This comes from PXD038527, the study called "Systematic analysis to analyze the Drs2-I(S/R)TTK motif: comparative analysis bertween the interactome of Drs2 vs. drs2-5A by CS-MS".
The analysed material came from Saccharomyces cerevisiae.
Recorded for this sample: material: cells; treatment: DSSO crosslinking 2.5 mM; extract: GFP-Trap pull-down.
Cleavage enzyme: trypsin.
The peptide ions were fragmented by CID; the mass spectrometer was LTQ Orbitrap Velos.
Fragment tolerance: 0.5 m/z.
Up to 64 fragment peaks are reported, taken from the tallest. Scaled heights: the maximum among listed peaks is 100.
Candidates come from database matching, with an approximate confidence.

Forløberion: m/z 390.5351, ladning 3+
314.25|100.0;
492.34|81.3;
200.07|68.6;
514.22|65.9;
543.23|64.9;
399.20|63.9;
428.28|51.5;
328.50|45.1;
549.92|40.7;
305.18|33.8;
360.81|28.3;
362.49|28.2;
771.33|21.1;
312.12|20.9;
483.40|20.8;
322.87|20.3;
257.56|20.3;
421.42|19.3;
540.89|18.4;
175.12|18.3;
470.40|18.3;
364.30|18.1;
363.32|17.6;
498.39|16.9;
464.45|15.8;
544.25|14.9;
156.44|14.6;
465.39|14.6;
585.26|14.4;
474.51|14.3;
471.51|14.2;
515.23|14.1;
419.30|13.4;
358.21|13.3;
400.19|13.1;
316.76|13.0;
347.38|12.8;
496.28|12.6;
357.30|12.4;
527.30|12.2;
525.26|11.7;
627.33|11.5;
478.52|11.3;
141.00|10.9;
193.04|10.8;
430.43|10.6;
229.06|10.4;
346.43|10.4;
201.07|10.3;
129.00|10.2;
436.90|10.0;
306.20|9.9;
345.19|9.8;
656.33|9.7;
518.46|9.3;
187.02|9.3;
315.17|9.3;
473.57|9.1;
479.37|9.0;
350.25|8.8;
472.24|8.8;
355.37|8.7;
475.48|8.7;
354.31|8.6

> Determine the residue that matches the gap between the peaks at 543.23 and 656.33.
The gap comes to 113.10. The residue that fits is leucine or isoleucine (L/I), residue mass 113.08.

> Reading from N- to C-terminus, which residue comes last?
Arginine (R).

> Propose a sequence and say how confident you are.
ADKIDLDSHR
Assignment confidence: confident, 99%

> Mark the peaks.
y1 175.12 | b2 187.02 | y3++ 200.07 | y2 312.12 | y5++ 314.25 | y8+++ or b6++ 328.50 | y3 399.20 | y3 isotope 400.19 | b4 or y7++ 428.28 | y8++ 492.34 | b9++ 498.39 | y4 514.22 | y4 isotope 515.23 | b5-H2O 525.26 | b5 543.23 | b5 isotope 544.25 | y9++ 549.92 | y5 627.33 | b6 656.33 | b7 771.33

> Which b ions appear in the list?
b2, b5, b6, b7 and b9.